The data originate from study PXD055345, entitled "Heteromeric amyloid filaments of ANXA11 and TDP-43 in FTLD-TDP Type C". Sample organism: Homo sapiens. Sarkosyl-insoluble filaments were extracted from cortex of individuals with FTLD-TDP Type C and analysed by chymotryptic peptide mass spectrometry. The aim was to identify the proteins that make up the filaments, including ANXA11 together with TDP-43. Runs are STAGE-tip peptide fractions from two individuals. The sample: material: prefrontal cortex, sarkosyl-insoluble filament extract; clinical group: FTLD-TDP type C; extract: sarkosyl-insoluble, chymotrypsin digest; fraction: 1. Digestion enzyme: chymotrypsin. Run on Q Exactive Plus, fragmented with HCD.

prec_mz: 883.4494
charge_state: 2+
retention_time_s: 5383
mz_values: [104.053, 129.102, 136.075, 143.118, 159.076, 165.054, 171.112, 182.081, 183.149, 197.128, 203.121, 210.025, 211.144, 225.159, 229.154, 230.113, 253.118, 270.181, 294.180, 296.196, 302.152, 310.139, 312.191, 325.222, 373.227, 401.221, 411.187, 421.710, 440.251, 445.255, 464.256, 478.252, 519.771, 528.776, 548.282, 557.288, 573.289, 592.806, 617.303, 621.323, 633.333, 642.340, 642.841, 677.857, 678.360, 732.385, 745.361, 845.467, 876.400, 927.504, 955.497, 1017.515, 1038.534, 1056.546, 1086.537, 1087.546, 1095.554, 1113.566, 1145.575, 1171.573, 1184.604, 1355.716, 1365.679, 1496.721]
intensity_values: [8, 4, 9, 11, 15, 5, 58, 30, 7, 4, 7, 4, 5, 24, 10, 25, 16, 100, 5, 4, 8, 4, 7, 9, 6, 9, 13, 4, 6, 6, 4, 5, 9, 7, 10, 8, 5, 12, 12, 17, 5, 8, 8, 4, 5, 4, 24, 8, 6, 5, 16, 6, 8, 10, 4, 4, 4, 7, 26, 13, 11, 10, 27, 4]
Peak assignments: 182.081 y1 +Y | 253.118 y2 +A | 310.139 y3 +G | 411.187 y4 +T | 621.323 y6 +PL | 1171.573 y11 | 1365.679 y13 +PP | 1496.721 y14 +M | 171.112 b2 +VA | 270.181 b3 +V | 401.221 b4 +M | 732.385 b7 +PPH | 845.467 b8 +I | 1017.515 b10 +GD | 1145.575 b11 +Q | 573.289 b11++ | 1355.716 b13 +PL | 678.360 b13++ | 143.118 a2 | 373.227 a4 | 159.076 internal TG | 183.149 internal PL-CO | 211.144 internal PL | 230.113 internal TGA | 294.180 internal PLT-H2O | 302.152 internal AVM | 312.191 internal PLT | 440.251 internal QPLT | 445.255 internal PPHI | 617.303 internal PPHIGD | 104.053 imm(M) | 136.075 imm(Y)
Shortlist:
- VAVMPPHIGDQPLTGAY, confident, 99%
Modified residues: none | Elemental formula: C80H124N20O23S | Bond coverage: 12 of 16 | Organism: Homo sapiens | Order taken from the database: V1-A2, G9-D10, P12-L13